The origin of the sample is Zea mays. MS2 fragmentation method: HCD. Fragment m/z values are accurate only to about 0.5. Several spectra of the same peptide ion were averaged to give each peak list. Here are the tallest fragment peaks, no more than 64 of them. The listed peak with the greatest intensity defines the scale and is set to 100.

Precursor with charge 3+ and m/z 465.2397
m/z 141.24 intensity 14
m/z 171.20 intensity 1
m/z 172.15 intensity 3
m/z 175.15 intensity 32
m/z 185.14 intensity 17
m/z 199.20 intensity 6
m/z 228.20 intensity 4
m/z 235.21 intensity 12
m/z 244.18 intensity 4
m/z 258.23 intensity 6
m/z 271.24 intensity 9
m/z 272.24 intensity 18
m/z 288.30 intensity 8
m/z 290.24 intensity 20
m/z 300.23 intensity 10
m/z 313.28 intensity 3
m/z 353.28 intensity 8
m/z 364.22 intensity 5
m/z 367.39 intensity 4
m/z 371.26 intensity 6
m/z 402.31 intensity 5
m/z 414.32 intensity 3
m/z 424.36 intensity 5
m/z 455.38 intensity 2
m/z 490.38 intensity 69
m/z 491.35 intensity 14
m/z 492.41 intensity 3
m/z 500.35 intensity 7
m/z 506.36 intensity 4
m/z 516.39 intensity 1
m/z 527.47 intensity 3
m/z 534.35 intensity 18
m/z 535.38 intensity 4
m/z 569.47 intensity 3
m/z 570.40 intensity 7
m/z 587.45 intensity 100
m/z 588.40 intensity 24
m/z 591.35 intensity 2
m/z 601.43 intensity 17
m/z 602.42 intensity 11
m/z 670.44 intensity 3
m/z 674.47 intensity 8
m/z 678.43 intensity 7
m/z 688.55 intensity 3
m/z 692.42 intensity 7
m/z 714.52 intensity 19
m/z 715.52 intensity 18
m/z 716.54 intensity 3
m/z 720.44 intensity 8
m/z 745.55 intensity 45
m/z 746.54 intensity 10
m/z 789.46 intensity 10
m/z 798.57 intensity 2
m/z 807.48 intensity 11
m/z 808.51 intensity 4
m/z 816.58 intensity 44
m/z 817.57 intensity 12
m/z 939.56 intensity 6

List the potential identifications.
AVHPEWSPAMLR
Chance of being right: 0.99

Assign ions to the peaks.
[(171.20, "b(2)"), (175.15, "y(1)"), (271.24, "y(2)-17"), (288.30, "y(2)"), (290.24, "b(3)-18"), (402.31, "y(3)-17"), (490.38, "y(4)"), (491.35, "y(4) M+1"), (506.36, "a(5)"), (534.35, "b(5)"), (535.38, "b(5) M+1"), (569.47, "y(5)-18"), (570.40, "y(5)-17"), (587.45, "y(5)"), (588.40, "y(5) M+1"), (601.43, "b(11)-18(2+)"), (674.47, "y(6)"), (720.44, "b(6)"), (789.46, "b(7)-18"), (807.48, "b(7)"), (808.51, "b(7) M+1")]

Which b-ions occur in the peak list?
b2, b5, b6 and b7.

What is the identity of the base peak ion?
Peak m/z 587.45 -> y(5): the last 5 residues (PAMLR), charge 1+.